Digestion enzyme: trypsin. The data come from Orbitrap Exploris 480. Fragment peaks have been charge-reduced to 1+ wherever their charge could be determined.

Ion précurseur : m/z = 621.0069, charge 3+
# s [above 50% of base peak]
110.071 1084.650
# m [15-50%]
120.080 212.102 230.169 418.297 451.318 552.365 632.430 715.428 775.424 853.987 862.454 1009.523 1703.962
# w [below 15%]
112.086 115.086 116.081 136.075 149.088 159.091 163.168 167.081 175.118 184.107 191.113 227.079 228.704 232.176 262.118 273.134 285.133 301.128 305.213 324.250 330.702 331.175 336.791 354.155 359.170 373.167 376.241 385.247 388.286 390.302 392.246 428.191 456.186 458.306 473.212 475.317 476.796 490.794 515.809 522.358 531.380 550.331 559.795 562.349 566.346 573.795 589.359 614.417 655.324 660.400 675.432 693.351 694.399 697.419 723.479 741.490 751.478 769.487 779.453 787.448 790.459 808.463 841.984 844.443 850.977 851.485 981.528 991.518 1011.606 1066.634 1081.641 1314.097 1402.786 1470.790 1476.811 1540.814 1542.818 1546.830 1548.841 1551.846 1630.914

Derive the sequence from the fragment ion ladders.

Neutral mass 1859.999 Da (precursor m/z 621.0069, 3+).

Take water plus a proton (19.018) as the start and read the y series from the C-terminus:
y1 451.318: +432.300 = K(+304.21)
y2 552.365: +101.047 = T
y3 715.428: +163.063 = Y
Gap from the last y ion to MH+: 1145.58 = a stretch of undetermined residues

The b series is read from the N-terminus and starts from a proton (1.007):
b1 418.297: +417.290 = L/I with the terminal +304.21
b2 475.317: +57.020 = G
b3 589.359: +114.042 = N
b4 660.400: +71.041 = A
b5 775.424: +115.024 = D
b6 862.454: +87.030 = S
b7 1009.523: +147.069 = F

The complement of y 715.428 lies 137.06 from b 1009.523: H

Match = [TMTpro]-LGNADSFHYTK[TMTpro], mass (calc.) = 1860.003 Da. The steps do not tell L from I, so the letters chosen there are not shown by the ladders.

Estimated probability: 99%
Matched peaks: immonium H = 110.071, immonium F = 120.080, immonium Y = 136.075, int. HY-CO = 273.134, int. FH = 285.133, int. HY = 301.128, tag ion = 305.213, a1 = 390.302, b1 = 418.297, y1 = 451.318, b2 = 475.317, y2 = 552.365, b8^2+ = 573.795, b3 = 589.359, b9^2+ = 655.324, b4 = 660.400, y3-H2O = 697.419, y3 = 715.428, b5 = 775.424, b6-H2O = 844.443, b6 = 862.454, a7 = 981.528, b7-H2O = 991.518, b7 = 1009.523